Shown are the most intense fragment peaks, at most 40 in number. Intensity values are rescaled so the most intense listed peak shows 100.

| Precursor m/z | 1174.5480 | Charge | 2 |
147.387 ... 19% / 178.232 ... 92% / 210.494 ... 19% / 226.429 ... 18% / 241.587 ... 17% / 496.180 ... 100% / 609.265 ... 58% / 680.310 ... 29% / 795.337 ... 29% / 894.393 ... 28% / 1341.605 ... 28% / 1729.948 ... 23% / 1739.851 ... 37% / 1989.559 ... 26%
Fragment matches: 496.180: b4+; 609.265: b5+; 680.310: b6+; 795.337: b7+; 894.393: b8+; 1341.605: y11+; 1739.851: y15+
Call: DNEHLADVLETYEDNTLTQK
Match probability: 90%
Calculated mass: 2347.0816 Da
Mass error: -0.0 ppm
Matched intensity: 59%
Bonds covered: 6 of 19
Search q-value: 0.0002
Order not shown by the fragments: D1-H4, E10-K20

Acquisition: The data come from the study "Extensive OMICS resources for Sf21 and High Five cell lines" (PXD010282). The study's record names Spodoptera frugiperda and Trichoplusia ni. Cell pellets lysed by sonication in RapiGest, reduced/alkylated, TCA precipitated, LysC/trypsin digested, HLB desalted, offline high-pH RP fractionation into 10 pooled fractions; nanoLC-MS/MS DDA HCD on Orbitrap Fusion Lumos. Conditions of this sample: strain: High Five; material: cells; extract: tryptic peptides, high pH reversed-phase prefractionated; method: MaxQuant Andromeda peak list, HCD FTMS. The enzyme used for digestion was trypsin. Note that fragments of known charge are reported as if singly charged.